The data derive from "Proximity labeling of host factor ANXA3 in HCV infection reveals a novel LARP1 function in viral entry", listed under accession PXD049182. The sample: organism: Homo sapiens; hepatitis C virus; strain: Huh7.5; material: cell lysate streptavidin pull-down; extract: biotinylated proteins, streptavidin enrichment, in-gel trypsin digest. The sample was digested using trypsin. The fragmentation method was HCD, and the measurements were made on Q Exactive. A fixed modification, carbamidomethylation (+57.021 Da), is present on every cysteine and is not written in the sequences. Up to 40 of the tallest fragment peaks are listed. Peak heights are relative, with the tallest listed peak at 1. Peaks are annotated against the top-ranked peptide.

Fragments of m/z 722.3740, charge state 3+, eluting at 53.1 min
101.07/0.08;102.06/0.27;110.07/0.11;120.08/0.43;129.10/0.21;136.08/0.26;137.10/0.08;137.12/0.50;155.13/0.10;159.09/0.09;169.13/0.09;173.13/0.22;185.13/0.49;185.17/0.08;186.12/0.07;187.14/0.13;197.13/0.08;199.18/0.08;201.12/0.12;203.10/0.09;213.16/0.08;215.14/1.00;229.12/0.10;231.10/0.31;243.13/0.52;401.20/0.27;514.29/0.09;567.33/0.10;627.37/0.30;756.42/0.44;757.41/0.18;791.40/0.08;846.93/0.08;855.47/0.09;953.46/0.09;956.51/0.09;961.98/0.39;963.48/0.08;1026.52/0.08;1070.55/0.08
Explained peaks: 185.13: y(1) +R[Label:13C(6)15N(4)]; 401.20: y(3) +TD; 514.29: y(4) +L; 627.37: y(5) +L; 756.42: y(6) +E; 855.47: y(7) +V; 956.51: y(8) +T; 846.93: y(14) 2+; 961.98: y(16) 2+ +TE; 1026.52: y(17) 2+ +E; 243.13: b(2) +LE; 953.46: y(16)-NH3 2+; 215.14: a(2); 173.13: int TV-CO; 201.12: int TV; 203.10: int ET-CO; 229.12: int LD; 231.10: int ET; 102.06: E immonium
Match: LETELDEEK[Label:13C(6)15N(2)]NTVELLTDR[Label:13C(6)15N(4)]
Match confidence: 0.99
Mods: a heavy SILAC label on K9 and a heavy SILAC label on R18 | Elemental formula: C78[13C]12H151N17[15N]6O37 | Theoretical neutral mass: 2164.0866 Da | Mass error: +6.3 ppm | Matched intensity: 63% | Backbone bonds with an ion: 10 of 17 | Source protein: Cingulin (CGN, Q9P2M7) | Location: 974-991 | Residues the ladder does not order: T3-E4, L5-N10, T16-D17